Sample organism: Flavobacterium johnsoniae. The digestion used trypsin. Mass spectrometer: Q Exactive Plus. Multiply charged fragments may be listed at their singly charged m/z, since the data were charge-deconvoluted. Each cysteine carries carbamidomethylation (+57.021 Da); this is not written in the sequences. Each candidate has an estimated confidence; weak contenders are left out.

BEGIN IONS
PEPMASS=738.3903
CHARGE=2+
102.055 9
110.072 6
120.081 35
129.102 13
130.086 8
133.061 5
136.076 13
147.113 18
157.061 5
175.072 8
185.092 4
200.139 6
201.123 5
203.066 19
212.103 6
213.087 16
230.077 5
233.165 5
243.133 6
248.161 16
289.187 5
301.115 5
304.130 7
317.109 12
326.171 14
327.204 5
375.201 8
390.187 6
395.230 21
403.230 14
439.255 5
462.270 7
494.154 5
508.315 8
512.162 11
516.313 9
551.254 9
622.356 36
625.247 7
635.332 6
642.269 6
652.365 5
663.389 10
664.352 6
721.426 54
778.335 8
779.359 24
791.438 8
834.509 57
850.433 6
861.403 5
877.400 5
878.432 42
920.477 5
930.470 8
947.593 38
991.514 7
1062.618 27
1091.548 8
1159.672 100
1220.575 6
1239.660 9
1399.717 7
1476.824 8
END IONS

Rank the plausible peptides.
SDNPDLLVNIFTK
Probability correct: 0.99

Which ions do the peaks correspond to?
mz,ion
120.081,imm(F)
129.102,y1-H2O
130.086,y1-NH3
147.113,y1
175.072,a2
185.092,internal-PD-CO
203.066,b2
212.103,internal-NP
213.087,internal-PD
230.077,internal-DN
248.161,y2
317.109,b3
326.171,internal-PDL
327.204,internal-LVN
375.201,internal-NIF
395.230,y3
439.255,internal-PDLL
508.315,y4
512.162,b5-NH3
622.356,y5
625.247,b6-NH3
642.269,b6
652.365,internal-PDLLVN
721.426,y6
834.509,y7
947.593,y8
1062.618,y9
1159.672,y10

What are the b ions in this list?
b2, b3 and b6.

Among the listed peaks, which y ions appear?
y1, y2, y3, y4, y5, y6, y7, y8, y9 and y10.

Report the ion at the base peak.
The ion y10 gives the peak at m/z 1159.672; it corresponds to the last 10 residues (PDLLVNIFTK), charge 1+.

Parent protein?
DUF4136 domain-containing protein (SAMN05444388_11386, A0A1M6S526), residues 75 to 87.